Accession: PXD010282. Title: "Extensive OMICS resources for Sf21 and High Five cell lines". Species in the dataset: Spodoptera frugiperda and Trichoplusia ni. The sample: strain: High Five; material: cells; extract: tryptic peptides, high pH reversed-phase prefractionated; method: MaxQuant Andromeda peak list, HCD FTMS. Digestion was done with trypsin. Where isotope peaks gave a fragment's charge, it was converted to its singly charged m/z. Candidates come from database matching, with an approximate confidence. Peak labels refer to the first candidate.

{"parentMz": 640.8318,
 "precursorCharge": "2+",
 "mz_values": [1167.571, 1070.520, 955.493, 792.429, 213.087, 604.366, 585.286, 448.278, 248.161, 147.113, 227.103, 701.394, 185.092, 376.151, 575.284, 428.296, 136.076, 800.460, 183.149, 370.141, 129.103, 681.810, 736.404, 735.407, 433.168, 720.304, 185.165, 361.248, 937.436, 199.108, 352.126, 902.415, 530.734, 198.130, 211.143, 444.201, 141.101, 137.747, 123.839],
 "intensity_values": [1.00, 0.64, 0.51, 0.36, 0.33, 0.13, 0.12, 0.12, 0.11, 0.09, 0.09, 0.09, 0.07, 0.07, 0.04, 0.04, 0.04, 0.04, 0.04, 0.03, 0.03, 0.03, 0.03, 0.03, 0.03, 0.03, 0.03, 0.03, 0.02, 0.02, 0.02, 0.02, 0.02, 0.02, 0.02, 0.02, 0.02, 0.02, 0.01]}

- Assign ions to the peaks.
  129.103  y1-H2O
136.076  imm. Y
147.113  y1
183.149  a2
185.092  internal PD-CO
211.143  b2
213.087  internal PD
248.161  y2
361.248  y3
376.151  internal PDY
448.278  y4
575.284  y11-H2O 2+
604.366  y6
735.407  y7
792.429  y8
902.415  b9-H2O
955.493  y9
1070.520  y10
1167.571  y11

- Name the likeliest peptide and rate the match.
  IPDYGMGVSLTK (near certain, 99%)

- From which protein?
  Uncharacterized protein LOC113492127 isoform X1 (LOC113492127, A0A7E5VAF0, Trichoplusia ni), residues 1430 to 1441.